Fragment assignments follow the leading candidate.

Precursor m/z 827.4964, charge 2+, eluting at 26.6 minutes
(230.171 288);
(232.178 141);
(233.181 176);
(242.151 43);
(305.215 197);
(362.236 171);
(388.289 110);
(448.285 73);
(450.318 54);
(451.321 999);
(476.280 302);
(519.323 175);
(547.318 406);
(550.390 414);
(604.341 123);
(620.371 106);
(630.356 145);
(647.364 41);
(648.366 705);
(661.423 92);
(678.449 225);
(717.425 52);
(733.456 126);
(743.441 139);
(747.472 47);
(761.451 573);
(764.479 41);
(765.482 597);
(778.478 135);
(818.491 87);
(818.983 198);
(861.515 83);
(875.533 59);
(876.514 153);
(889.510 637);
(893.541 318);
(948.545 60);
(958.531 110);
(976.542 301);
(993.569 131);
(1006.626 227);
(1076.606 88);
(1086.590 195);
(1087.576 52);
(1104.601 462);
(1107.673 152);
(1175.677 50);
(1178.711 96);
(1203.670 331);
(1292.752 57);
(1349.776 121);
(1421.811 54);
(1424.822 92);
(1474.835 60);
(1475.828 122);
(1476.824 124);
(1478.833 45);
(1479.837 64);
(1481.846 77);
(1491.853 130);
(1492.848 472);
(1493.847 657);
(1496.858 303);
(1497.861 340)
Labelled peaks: y1 at 451.321; b4 at 648.366; b6 at 889.510; y4 at 765.482; b5 at 761.451; b8 at 1104.601; y2 at 550.390; b3 at 547.318; b9 at 1203.670; y5 at 893.541; b2 at 476.280; b7 at 976.542; y6 at 1006.626; y3 at 678.449; p-NH3++ at 818.983; intact tag at 305.215; b8-H2O at 1086.590; a3 at 519.323; b1 at 362.236; y5-NH3 at 876.514; y7 at 1107.673; b4-H2O at 630.356; b5-H2O at 743.441; a5 at 733.456; b7-H2O at 958.531; a4 at 620.371; y8 at 1178.711; y3-NH3 at 661.423; a8 at 1076.606; p-H2O++ at 818.491; a6 at 861.515; a2 at 448.285; a7 at 948.545; y5-H2O at 875.533; y9 at 1292.752; b8-NH3 at 1087.576; a9 at 1175.677; y4-H2O at 747.472; int(LQ) at 242.151
Possible peptides:
  (tmtpro)-GNATLQSQVK(tmtpro)	very high
Modifications: a TMTpro tag on the N-terminus and a TMTpro tag on K10
Molecular formula: C59[13C]14H126N16[15N]4O22
Theoretical neutral mass: 1652.9707 Da
Mass error: +4.6 ppm
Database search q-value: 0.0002
Protein: Nebulette (Nebl, Q0II04)
Location: 294-303
Measured neutral mass: 1652.978 Da

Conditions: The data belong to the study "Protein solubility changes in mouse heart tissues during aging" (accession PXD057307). This sample is of Mus musculus origin. Sample conditions: material: heart tissue; fraction: 40. The protease here was trypsin. Mass spectrometer: Q Exactive HF. Fragmentation method: HCD.